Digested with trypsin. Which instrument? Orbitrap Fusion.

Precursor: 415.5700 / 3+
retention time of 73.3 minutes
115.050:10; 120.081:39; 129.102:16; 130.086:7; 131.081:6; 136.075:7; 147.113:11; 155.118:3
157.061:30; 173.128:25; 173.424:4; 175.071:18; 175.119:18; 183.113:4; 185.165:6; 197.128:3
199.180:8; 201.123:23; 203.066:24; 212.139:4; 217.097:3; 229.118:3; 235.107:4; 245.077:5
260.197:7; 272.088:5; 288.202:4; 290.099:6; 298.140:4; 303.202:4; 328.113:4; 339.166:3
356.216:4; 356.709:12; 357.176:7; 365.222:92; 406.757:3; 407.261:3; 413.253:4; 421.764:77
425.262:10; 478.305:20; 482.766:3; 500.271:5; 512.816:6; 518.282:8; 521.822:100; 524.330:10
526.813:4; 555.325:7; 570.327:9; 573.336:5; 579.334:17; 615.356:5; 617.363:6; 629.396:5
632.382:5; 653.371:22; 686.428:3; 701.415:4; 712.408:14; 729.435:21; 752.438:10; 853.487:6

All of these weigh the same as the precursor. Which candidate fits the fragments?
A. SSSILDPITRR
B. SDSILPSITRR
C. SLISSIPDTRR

Answer: B
Matches (b and y ions) = 3 for A, 10 for B and 3 for C.

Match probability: 0.99
Annotated peaks:
175.119  y1
632.382  y5
729.435  y6
365.222  y6++
421.764  y7++
478.305  y8++
521.822  y9++
579.334  y10++
203.066  b2
290.099  b3
615.356  y5-NH3
712.408  y6-NH3
356.216  y6-H2O++
356.709  y6-NH3++
413.253  y7-NH3++
512.816  y9-H2O++
570.327  y10-H2O++
272.088  b3-H2O
175.071  a2
173.128  int. SI-CO
183.113  int. SI-H2O
201.123  int. SI
555.325  int. PSITR